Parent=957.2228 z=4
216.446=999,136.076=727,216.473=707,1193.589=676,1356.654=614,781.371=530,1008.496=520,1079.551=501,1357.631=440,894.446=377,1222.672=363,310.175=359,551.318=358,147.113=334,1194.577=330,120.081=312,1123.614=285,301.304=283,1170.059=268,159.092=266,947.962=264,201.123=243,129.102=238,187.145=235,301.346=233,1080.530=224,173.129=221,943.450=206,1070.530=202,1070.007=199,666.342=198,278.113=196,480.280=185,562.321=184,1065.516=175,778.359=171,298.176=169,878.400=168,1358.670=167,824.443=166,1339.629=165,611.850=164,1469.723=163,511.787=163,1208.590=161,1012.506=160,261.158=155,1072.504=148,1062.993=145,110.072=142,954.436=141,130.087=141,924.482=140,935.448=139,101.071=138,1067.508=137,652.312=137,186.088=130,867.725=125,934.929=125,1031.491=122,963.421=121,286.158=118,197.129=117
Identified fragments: 101.071: Q immonium, 129.102: y1-H2O, 130.087: y1-NH3, 136.076: Y immonium, 147.113: y1, 159.092: W immonium, 173.129: a2, 186.088: internal NA, 201.123: b2, 278.113: internal YN, 298.176: b3, 310.175: y2, 480.280: y4, 551.318: y5, 562.321: b10^2, 611.850: b11^2, 666.342: y6, 781.371: y7, 824.443: b7, 894.446: y8, 1008.496: y9, 1062.993: b19-H2O^2, 1079.551: y10, 1123.614: b10, 1170.059: b21-H2O^2, 1193.589: y11, 1222.672: b11, 1339.629: y12-NH3, 1356.654: y12, 1469.723: y13
Potential peptides: {"LSPNQQRISVVWNDDDSSTLTIYNANIDDAGIYK": "99%"}
Mods: none | Molecular formula: C166H257N45O59 | Monoisotopic mass: 3824.8493 Da | Error: +3.3 ppm | Cleavages seen: 17 of 33 | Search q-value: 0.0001 | Protein match: Neural cell adhesion molecule 1 (Ncam1, P13595) | Location: 62-95 | Residues the ladder does not order: L1-S2, N4-R7, I8-V10, W12-T21, G31-I32

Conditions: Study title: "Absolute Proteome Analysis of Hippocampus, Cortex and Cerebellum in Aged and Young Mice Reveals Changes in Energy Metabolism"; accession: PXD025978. The sample is from Mus musculus. Recorded for this sample: strain: C57BL/10J; extract: SDS lysate, MED FASP LysC and trypsin digest. The enzyme used for digestion was trypsin. Acquisition: HCD on Q Exactive HF.